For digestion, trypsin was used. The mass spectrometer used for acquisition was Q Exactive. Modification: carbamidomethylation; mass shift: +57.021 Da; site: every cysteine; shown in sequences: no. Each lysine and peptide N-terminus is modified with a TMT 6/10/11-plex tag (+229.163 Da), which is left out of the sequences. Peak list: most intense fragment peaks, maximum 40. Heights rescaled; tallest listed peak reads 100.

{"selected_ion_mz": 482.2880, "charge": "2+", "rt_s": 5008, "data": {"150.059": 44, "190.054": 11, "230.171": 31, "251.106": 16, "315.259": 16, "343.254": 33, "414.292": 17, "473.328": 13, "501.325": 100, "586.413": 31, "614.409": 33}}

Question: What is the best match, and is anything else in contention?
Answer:
1. LASLVTM (prob. 99%)

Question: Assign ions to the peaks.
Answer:
501.325: b3
150.059: y1
343.254: b1
614.409: b4
230.171: whole tag
586.413: a4
414.292: b2
315.259: a1
251.106: y2
473.328: a3

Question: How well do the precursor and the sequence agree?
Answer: The computed m/z is 482.2909; the error is therefore -6.1 ppm.

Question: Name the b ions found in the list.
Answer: b1, b2, b3 and b4.

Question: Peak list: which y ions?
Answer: y1 and y2.